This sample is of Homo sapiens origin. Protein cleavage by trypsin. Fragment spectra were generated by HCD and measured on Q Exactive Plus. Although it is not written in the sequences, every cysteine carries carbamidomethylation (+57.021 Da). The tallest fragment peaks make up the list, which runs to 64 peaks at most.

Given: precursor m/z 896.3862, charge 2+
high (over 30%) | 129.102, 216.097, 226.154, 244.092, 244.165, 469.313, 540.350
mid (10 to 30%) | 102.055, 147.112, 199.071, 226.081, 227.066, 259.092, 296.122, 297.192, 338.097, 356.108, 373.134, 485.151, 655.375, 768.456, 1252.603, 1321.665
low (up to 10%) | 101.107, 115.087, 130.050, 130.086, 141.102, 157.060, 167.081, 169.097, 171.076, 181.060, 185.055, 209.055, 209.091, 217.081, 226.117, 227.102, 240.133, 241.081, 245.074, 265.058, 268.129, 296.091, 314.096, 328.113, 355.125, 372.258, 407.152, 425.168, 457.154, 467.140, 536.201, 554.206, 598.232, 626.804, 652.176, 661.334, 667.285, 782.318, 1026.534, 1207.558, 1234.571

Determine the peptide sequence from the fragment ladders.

The precursor appears at m/z 896.3862 with charge 2+; its neutral mass is 1790.758 Da.

Beginning at water plus a proton (19.018), read the y ions from the C-terminus:
y1 147.112: +128.094 = K
y2 244.165: +97.053 = P
y3 372.258: +128.093 = K
y4 469.313: +97.055 = P
y5 540.350: +71.037 = A
y6 655.375: +115.025 = D
y7 768.456: +113.081 = L/I
y9 1026.534: +258.078 = a mass that would fit E + E
From the end of the y ladder to the whole peptide (MH+): 765.23 = a gap, left open

b ions in order from the N-terminus, measured from a proton (1.007):
b2 244.092: +243.085 = a gap, perhaps D + Q, or E + N, or G + W
b3 373.134: +129.042 = E

Across the two ladders, b 373.134 to the complement of y 1026.534: 393.10 = a gap, left open

Together the steps give [243.085 Da]E[393.10 Da][258.078 Da]LDAPKPK, with each open stretch written as its mass. L stands for leucine or isoleucine, which have the same mass.

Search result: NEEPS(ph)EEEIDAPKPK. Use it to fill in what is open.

The gap of 243.085 is NE, calculated 243.086.
The gap of 393.10 is PS(ph)E, calculated 393.094.
The gap of 258.078 is EE, calculated 258.085.
The peptide's calculated mass is 1790.761 Da.

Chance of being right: 0.99
Peaks accounted for:
101.107,immonium K
102.055,immonium E
129.102,y1-H2O
130.086,y1-NH3
141.102,internal-AP-CO
147.112,y1
169.097,internal-AP
209.091,internal-EP-H2O
216.097,a2
226.081,b2-H2O
226.154,y2-H2O
227.066,b2-NH3
227.102,internal-EP
241.081,internal-EE-H2O
244.092,b2
244.165,y2
259.092,internal-EE
265.058,internal-PS(ph)
297.192,internal-APK
355.125,b3-H2O
356.108,b3-NH3
372.258,y3
373.134,b3
469.313,y4
540.350,y5
655.375,y6
661.334,y12-H3PO4^2+
768.456,y7
1026.534,y9
1321.665,y12-H3PO4